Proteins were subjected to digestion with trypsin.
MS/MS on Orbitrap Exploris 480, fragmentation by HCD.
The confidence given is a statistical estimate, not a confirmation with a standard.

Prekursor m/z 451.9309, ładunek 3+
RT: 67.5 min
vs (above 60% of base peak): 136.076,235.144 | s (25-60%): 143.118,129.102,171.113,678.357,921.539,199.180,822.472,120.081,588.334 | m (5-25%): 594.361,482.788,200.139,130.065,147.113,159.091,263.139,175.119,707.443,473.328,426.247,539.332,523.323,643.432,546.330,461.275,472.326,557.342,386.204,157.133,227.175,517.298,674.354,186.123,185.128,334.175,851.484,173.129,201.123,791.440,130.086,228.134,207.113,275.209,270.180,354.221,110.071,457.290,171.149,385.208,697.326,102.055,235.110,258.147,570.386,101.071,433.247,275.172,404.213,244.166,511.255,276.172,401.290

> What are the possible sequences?
YVAVVDIATFKK, 99%

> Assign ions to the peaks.
120.081: F immonium | 129.102: y1-H2O | 130.086: y1-NH3 | 136.076: Y immonium | 147.113: y1 | 235.144: a2 | 263.139: b2 | 270.180: int. VAV | 275.209: y2 | 334.175: b3 | 385.208: int. AVVD | 433.247: b4 | 461.275: y8++ | 523.323: y4 | 546.330: y10++ | 594.361: y5 | 707.443: y6 | 822.472: y7 | 921.539: y8
Further peaks fit a co-eluting peptide: APEVNWAAIEQK/3 at m/z 452.57, with 275.172: y2 | 404.213: y3 | 517.298: y4 | 588.334: y5 | 697.326: b6